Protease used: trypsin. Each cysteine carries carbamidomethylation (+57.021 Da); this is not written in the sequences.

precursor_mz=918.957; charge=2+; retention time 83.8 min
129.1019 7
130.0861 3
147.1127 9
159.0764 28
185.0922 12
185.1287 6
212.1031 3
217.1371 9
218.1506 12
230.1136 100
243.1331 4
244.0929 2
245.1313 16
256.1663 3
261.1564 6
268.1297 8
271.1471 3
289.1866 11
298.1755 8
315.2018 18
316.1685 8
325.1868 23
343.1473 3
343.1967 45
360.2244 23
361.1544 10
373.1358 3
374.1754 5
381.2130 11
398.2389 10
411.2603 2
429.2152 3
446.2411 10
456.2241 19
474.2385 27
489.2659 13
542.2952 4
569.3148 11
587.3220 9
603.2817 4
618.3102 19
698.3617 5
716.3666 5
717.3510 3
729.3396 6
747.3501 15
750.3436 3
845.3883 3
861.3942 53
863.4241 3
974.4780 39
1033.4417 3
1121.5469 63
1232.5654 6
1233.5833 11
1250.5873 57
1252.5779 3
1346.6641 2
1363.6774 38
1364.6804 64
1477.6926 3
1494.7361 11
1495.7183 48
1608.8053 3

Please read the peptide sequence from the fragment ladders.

The precursor is at m/z 918.957, its charge is 2+, and its neutral mass is 1835.899 Da.

The y series goes from the C-terminus, and its starting value is water plus a proton (19.018):
y1 147.1127: +128.0949 = K
y2 218.1506: +71.0379 = A
y3 289.1866: +71.0360 = A
y4 360.2244: +71.0378 = A
y5 489.2659: +129.0415 = E
y6 618.3102: +129.0443 = E
y7 747.3501: +129.0399 = E
y8 861.3942: +114.0441 = N
y9 974.4780: +113.0838 = L/I
y10 1121.5469: +147.0689 = F
y11 1250.5873: +129.0404 = E
y12 1363.6774: +113.0901 = L/I
Final y -> MH+: 473.23 = an open gap

Start at 1.007 (a proton) and follow the b series from the N-terminus:
b2 159.0764: +158.0691 = a mass that would fit A + S, or G + T
b3 230.1136: +71.0372 = A
b4 343.1967: +113.0831 = L/I
b5 474.2385: +131.0418 = M
b6 587.3220: +113.0835 = L/I
b7 716.3666: +129.0446 = E
b8 863.4241: +147.0575 = F
b(n) 1477.6926: +614.2685 = an open gap

These steps get as far as <158.0691>ALMLEFLNEEEAAAK, leaving the gaps open. L = Leu or Ile.

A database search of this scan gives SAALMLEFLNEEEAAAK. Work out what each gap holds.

- SA: calculated 158.069, observed 158.0691
Total: 1835.898 Da calculated, 1835.899 Da from the precursor.

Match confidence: 99%
Marked peaks: 230.11 (b3); 1121.55 (y10); 1250.59 (y11); 861.39 (y8); 343.20 (b4); 974.48 (y9); 1363.68 (y12); 159.08 (b2); 474.24 (b5); 360.22 (y4); 325.19 (b4-H2O); 456.22 (b5-H2O); 618.31 (y6); 315.20 (a4); 245.13 (int LM); 747.35 (y7); 489.27 (y5); 218.15 (y2); 289.19 (y3); 569.31 (b6-H2O); 446.24 (a5); 147.11 (y1); 217.14 (int LM-CO); 587.32 (b6); 316.17 (int ALM); 129.10 (y1-H2O); 185.13 (int AL); 729.34 (y7-H2O); 698.36 (b7-H2O); 716.37 (b7); 374.18 (int MLE); 243.13 (int LE); 212.10 (b3-H2O); 256.17 (int AAL); 373.14 (int NEE); 863.42 (b8); 130.09 (y1-NH3); 1477.69 (b13); 244.09 (int NE)